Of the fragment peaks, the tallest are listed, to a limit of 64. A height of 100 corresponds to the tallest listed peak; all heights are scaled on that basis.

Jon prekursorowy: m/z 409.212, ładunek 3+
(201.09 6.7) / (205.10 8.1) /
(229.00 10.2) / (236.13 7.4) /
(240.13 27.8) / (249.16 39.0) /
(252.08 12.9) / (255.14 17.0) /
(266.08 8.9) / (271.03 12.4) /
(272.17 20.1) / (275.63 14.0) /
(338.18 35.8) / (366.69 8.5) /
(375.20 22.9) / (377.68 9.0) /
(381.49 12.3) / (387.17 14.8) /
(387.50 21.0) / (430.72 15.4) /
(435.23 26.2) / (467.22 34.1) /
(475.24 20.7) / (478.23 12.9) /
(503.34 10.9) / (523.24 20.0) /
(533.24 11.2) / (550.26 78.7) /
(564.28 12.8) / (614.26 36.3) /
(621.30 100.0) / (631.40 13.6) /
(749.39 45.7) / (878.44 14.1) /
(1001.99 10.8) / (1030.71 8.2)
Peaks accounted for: 621.30: y5; 749.39: y6; 249.16: a2; 435.23: y3; 375.20: y6 2+; 475.24: y8 2+; 272.17: y2; 255.14: y2-NH3; 430.72: y7-H2O 2+; 878.44: y7; 478.23: internal KGEY; 564.28: y4; 366.69: y6-NH3 2+; 201.09: internal AE
Candidates: {"YLAEKGEYPR": "99%"}
Molecular formula: C56H84N14O17
Matched intensity: 46%
Backbone bonds with an ion: 7 of 9
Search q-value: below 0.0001
Protein match: CobN protein, putative (CT0418, Q8KFA9)
Position in protein: 888-897
Organism: Chlorobaculum tepidum
Observed mass: 1224.614 Da
Order taken from the database: Y1-L2, P9-R10

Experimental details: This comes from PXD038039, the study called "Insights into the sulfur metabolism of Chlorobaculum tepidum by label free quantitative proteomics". Organism(s): Chlorobaculum tepidum TLS. Sample conditions: material: whole cell lysate; time: 40 hours post incubation. Peptides were produced with trypsin as the protease. The peptide ions were fragmented by HCD.